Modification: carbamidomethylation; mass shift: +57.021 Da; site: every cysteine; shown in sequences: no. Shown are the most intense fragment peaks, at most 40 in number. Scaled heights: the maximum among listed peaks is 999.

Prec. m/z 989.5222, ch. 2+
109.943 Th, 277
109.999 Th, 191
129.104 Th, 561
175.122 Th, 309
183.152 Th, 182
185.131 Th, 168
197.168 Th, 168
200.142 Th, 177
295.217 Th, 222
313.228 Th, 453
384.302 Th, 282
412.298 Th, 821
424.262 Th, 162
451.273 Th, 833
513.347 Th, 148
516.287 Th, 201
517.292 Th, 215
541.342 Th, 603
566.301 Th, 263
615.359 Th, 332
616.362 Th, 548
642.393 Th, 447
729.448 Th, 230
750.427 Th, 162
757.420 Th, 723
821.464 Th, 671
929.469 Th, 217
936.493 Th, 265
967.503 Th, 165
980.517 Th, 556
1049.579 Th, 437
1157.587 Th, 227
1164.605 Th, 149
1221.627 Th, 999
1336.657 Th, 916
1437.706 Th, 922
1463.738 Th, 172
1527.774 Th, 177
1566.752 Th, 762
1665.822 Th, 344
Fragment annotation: 175.122 = y1 +R, 451.273 = y3 +YL, 566.301 = y4 +D, 750.427 = y6 +AI, 821.464 = y7 +A, 936.493 = y8 +D, 1049.579 = y9 +I, 1164.605 = y10 +D, 1221.627 = y11 +G, 1336.657 = y12 +N(+0.98), 1437.706 = y13 +T, 1566.752 = y14 +E, 1665.822 = y15 +V, 200.142 = b2 +KA, 313.228 = b3 +L, 412.298 = b4 +V, 541.342 = b5 +E, 642.393 = b6 +T, 757.420 = b7 +N(+0.98), 929.469 = b9 +GD, 1157.587 = b11 +ID, 1527.774 = b15, 516.287 = y9-H2O^2+, 295.217 = b3-H2O, 384.302 = a4, 513.347 = a5, 980.517 = prec-H2O^2+, 185.131 = internal-AL
Candidate: KALVETN(+0.98)GDIDAAIDYLR
Match confidence: 0.99
Modified residues: deamidation on N7
Mass error: +12.3 ppm
Share of listed intensity explained: 80%
Backbone bonds with an ion: 14 of 17
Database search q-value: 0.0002
Source protein: Elongation factor Ts (tsf, A0A1D2K631)
Residues: 25-42
Species: Brochothrix thermosphacta
Observed mass: 1977.030 Da
Residues whose order the peaks leave open: K1-A2, A13-I14, Y16-L17

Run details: Recorded for this sample: material: bacterial cells; medium: meat simulation medium; time: exponential growth phase. Digestion enzyme: trypsin. Peptides were fragmented with HCD and the spectra were recorded on Q Exactive HF-X.